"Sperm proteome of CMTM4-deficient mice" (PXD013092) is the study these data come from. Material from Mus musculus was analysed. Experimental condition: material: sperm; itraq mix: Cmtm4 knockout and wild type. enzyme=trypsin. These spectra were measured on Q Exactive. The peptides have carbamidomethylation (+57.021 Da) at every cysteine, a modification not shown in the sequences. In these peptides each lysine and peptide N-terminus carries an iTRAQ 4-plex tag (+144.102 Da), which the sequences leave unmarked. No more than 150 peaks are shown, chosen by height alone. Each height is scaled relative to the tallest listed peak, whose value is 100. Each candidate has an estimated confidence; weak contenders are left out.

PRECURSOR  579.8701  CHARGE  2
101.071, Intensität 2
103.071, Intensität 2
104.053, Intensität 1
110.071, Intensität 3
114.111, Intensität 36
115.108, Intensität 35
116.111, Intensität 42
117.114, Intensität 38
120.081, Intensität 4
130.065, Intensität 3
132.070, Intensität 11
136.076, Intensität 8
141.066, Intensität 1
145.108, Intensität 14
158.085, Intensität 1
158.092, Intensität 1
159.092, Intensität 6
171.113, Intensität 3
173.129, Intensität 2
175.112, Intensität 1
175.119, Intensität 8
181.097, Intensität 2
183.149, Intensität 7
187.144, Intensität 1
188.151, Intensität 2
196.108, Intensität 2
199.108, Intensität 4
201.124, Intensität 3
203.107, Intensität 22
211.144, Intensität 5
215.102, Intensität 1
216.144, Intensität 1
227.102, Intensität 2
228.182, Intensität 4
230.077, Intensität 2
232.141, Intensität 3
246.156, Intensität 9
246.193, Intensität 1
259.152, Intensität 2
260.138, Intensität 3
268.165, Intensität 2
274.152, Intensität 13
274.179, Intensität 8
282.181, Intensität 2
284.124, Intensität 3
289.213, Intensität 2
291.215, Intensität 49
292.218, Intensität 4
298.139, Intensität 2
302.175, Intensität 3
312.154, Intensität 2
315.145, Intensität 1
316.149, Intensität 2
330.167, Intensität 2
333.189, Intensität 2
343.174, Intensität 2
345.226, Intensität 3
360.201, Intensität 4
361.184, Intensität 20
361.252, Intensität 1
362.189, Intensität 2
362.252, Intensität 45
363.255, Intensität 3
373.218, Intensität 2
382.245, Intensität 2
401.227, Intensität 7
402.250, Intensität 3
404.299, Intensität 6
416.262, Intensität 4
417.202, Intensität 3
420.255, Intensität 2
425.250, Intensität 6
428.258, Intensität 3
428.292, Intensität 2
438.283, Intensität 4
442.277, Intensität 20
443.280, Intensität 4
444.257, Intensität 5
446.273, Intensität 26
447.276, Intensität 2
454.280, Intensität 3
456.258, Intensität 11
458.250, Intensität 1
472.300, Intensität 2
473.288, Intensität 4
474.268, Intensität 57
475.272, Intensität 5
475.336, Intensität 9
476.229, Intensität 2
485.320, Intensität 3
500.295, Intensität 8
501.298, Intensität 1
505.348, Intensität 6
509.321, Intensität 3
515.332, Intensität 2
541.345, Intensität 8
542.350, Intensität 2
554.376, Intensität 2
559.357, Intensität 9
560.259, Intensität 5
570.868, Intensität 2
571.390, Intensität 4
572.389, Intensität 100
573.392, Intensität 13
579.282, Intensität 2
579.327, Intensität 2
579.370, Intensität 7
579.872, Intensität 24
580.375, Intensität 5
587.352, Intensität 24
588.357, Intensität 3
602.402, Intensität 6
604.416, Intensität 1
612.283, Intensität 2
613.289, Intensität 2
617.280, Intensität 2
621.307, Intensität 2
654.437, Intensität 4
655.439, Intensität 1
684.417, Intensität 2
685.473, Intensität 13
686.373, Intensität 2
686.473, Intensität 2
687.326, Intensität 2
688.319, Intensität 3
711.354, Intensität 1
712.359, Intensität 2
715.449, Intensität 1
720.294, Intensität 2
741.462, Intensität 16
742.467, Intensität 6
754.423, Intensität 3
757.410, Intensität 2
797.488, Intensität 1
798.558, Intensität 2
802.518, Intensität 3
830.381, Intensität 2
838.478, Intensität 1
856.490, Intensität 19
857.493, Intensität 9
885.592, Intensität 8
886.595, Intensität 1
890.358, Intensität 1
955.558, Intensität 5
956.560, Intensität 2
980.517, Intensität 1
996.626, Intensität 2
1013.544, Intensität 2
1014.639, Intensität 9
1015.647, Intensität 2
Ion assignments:
291.215  y1
362.252  y2
475.336  y3
572.389  y4
685.473  y5
798.558  y6
885.592  y7
274.152  b1
361.184  b2
474.268  b3
587.352  b4
797.488  b6
345.226  y2-17
554.376  y4-18
343.174  b2-18
456.258  b3-18
246.156  a1
333.189  a2
446.273  a3
559.357  a4
570.868  parent-18^2
579.872  parent^2
173.129  int(SL-28)
183.149  int(LP-28)
201.124  int(SL)
211.144  int(LP)
282.181  int(PIA)
145.108  cleaved tag
114.111  reporter
115.108  reporter
116.111  reporter
117.114  reporter
292.218  y1 iso1
362.189  b2 iso1
363.255  y2 iso1
447.276  a3 iso1
475.272  b3 iso1
573.392  y4 iso1
580.375  parent^2 iso1
588.357  b4 iso1
686.473  y5 iso1
886.595  y7 iso1
Top hit: ESLLPIAK
Match confidence: very high
Modified residues: only the fixed ones
Mass error: -0.6 ppm
Explained intensity: 62%
Backbone bonds with an ion: 7 of 7
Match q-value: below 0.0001
Neutral mass: 1157.726 Da
Residues the ladder does not order: none